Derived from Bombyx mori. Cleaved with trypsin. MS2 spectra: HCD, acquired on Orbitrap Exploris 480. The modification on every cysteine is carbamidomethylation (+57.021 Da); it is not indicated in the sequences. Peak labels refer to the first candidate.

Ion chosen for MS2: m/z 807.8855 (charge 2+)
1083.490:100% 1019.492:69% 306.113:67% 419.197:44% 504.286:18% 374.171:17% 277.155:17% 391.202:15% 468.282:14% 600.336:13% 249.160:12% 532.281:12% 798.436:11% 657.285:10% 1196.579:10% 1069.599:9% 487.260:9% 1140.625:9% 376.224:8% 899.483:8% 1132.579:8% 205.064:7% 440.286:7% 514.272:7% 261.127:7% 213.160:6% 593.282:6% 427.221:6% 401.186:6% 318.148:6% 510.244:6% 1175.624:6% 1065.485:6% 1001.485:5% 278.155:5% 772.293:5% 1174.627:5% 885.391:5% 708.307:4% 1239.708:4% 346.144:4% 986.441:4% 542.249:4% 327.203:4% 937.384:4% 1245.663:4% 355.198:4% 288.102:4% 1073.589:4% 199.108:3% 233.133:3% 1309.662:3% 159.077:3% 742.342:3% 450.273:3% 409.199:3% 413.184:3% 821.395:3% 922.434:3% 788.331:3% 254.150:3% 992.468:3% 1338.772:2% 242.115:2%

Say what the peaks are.
y2 +MK at 278.155; y3 +M at 409.199; y4 +T at 510.244; y5 +M(+15.99) at 657.285; y7 +LD at 885.391; y8 +T at 986.441; y9 +P at 1083.490; y9++ at 542.249; y10 +L at 1196.579; y11 +L at 1309.662; b2 +TG at 159.077; b3 +M(+15.99) at 306.113; b4 +L at 419.197; b5 +L at 532.281; y2-NH3 at 261.127; y5-CH4SO at 593.282; y6-CH4SO at 708.307; y7-CH4SO at 821.395; y9-CH4SO at 1019.492; y9-H2O at 1065.485; y10-CH4SO at 1132.579; y11-CH4SO at 1245.663; b3-CH4SO at 242.115; b3-H2O at 288.102; b4-CH4SO at 355.198; b4-H2O at 401.186; b5-CH4SO at 468.282; b5-H2O at 514.272; a4 at 391.202; a5 at 504.286; int. PT at 199.108; int. GM(+15.99) at 205.064; int. GM(+15.99)L at 318.148; int. PTLD at 427.221

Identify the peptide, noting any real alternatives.
1. TGM(+15.99)LLPTLDM(+15.99)TMMK | 99%
Apparently also in the isolation window: YIVVAGITPTPLGEGK/2 at m/z 807.96, with b2 at 277.155; b3 at 376.224; y6 at 600.336; y8 at 798.436; y9 at 899.483; y11 at 1069.599; y12 at 1140.625; y14 at 1338.772